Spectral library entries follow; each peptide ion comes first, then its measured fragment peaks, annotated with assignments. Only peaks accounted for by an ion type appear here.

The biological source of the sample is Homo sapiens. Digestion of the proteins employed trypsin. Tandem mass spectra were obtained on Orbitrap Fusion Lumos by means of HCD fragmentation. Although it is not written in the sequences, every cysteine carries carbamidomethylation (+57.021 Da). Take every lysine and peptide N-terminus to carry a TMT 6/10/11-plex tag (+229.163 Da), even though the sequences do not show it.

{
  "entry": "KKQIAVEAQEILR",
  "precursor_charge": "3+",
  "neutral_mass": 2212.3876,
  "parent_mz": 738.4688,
  "masses": [175.118, 230.169, 288.202, 401.289, 536.877, 593.420, 628.934, 678.476, 729.418, 742.993, 778.505, 858.471, 907.058, 907.563, 963.587],
  "heights": [90, 100, 31, 38, 33, 24, 42, 22, 34, 61, 32, 28, 75, 96, 25],
  "annotation": ["y1", "intact tag", "y2", "y3", "b3++", "b4++", "b5++", "b6++", "y6", "b7++", "b8++", "y7", "b10++", "b10++ isotope", "b11++"]
}
Confidence: 99%

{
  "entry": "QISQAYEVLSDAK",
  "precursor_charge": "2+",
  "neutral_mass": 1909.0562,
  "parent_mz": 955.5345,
  "masses": [230.170, 330.234, 358.230, 376.276, 443.319, 447.314, 471.314, 540.336, 558.344, 562.340, 649.373, 658.411, 668.395, 686.403, 729.447, 757.440, 762.456, 861.525, 892.505, 920.504, 946.526, 990.564, 1021.554, 1049.545, 1120.618, 1148.611, 1153.628, 1224.664, 1261.696, 1348.721, 1352.726, 1439.755, 1463.754, 1552.847],
  "heights": [63, 25, 81, 26, 12, 100, 36, 5, 24, 14, 31, 9, 9, 34, 8, 32, 33, 21, 8, 25, 15, 18, 6, 53, 6, 30, 22, 20, 14, 5, 6, 23, 24, 11],
  "annotation": ["intact tag", "a1", "b1", "y1", "a2", "y2", "b2", "b3-H2O", "b3", "y3", "y4", "a4", "b4-H2O", "b4", "a5", "b5", "y5", "y6", "a6", "b6", "precursor-H2O++", "y7", "a7", "b7", "a8", "b8", "y8", "y9", "b9", "b10", "y10", "y11", "b11", "y12"]
}
Confidence: 99%

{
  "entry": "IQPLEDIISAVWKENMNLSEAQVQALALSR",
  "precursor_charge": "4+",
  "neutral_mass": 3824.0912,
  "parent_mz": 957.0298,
  "masses": [159.092, 175.119, 200.102, 200.138, 201.123, 217.082, 228.134, 230.170, 262.150, 299.171, 343.254, 375.236, 446.272, 455.214, 471.313, 519.805, 559.359, 630.391, 681.447, 758.450, 810.494, 857.520, 925.520, 968.567, 976.584, 985.579, 1038.605, 1041.100, 1056.610, 1098.126, 1116.108, 1151.669, 1163.652, 1185.657, 1209.142, 1220.669, 1238.699, 1258.671, 1272.691, 1277.204, 1320.745, 1329.205, 1337.693, 1376.750, 1385.245, 1385.748, 1499.814],
  "heights": [9, 8, 4, 4, 5, 5, 6, 20, 9, 5, 9, 6, 18, 14, 47, 13, 13, 18, 11, 43, 11, 25, 100, 7, 16, 19, 49, 14, 20, 10, 9, 9, 6, 16, 17, 13, 5, 7, 22, 7, 5, 4, 6, 5, 4, 9, 6],
  "annotation": ["imm. W", "y1", "int. AQ", "int. NL-CO", "int. IS", "int. SE", "int. NL", "intact tag", "y2", "int. AQV", "b1", "y3", "y4", "int. PLED", "b2", "y10-H2O++", "y5", "y6", "b4", "y7", "b5", "y8", "b6", "y9-NH3", "b13++", "y9", "b7", "b14++", "y10", "b15++", "y18++", "b8", "b16++", "y11", "y19++", "b17++", "b9", "y20++", "y12", "b18++", "b19++", "y22-NH3++", "y22++", "b20-NH3++", "b20++", "b20++ isotope", "y14"]
}
Confidence: 99%